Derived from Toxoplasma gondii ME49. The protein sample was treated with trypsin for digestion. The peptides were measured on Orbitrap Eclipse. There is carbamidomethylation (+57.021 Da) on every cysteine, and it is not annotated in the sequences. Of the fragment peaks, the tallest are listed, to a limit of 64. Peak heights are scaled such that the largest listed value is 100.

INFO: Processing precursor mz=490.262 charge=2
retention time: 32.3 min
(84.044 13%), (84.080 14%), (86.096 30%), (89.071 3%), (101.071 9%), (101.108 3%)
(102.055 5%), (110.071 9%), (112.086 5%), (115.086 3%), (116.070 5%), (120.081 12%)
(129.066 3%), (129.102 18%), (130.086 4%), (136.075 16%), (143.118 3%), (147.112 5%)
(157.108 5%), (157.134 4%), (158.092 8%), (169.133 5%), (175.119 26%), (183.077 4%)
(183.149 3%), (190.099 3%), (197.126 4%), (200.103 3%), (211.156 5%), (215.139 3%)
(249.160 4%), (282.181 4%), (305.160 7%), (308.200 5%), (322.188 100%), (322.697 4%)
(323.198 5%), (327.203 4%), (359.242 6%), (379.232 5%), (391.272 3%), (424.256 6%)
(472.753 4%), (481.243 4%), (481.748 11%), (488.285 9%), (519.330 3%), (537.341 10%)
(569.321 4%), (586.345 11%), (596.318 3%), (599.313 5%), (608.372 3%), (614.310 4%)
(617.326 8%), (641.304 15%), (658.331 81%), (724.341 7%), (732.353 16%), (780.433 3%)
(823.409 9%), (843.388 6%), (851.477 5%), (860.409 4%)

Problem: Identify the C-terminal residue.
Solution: It is arginine (R).

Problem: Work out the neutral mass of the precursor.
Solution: Take the m/z, subtract 1.00728, multiply what remains by 2, and you get 978.509 Da.

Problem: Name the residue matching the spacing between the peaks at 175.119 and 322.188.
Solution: The peaks are 147.069 apart, matching phenylalanine (F) with residue mass 147.068.

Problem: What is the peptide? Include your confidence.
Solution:
1. RVWTDFR (high, 90%)

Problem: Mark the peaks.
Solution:
322.188: y2
658.331: b5
175.119: y1
641.304: b5-17
120.081: Imm-F
481.748: precursor-17(2+)
823.409: y6
158.092: y1-17
305.160: y2-17
724.341: y5
157.108: y1-18
112.086: Imm-R-17
Probable second peptide in the scan: KTPPLAQDEEALR [z=3] - b3 327.203, y3 359.242, b4 424.256, y4 488.285, b5 537.341, y5 617.326, y6 732.353, y7 860.409